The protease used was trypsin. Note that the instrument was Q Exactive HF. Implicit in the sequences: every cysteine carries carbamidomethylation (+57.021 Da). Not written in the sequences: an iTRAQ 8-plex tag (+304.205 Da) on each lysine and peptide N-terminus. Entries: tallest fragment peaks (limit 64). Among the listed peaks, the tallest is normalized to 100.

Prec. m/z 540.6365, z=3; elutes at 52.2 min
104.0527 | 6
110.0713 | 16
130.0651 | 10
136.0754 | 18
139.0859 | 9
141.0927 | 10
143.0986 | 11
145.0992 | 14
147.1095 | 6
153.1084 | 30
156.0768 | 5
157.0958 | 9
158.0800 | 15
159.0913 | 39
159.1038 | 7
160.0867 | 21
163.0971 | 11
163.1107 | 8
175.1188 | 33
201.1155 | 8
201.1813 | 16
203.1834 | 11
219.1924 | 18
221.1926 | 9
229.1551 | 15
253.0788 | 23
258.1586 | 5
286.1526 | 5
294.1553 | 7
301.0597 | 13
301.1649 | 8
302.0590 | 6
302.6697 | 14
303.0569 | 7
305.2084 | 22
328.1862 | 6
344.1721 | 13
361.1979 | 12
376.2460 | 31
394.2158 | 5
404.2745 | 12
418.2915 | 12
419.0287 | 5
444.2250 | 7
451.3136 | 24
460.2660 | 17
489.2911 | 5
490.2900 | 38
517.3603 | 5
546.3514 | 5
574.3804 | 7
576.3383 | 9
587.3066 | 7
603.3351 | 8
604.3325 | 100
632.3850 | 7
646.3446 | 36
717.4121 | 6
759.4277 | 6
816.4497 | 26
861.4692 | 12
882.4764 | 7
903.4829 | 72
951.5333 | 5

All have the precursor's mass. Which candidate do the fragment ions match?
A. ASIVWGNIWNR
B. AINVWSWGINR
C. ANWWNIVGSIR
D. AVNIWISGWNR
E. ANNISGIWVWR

Answer: E, ANNISGIWVWR.

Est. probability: 0.99
Ions assigned: W immonium (159.0913); y1 (175.1188); int(WV-CO) (258.1586); int(WV) (286.1526); y2-NH3 (344.1721); y2 (361.1979); b1 (376.2460); int(SGIW) (444.2250); y3 (460.2660); b2 (490.2900); a3 (576.3383); b3-NH3 (587.3066); b3 (604.3325); y4 (646.3446); b4 (717.4121); y5 (759.4277); y6 (816.4497); b6 (861.4692); y7 (903.4829)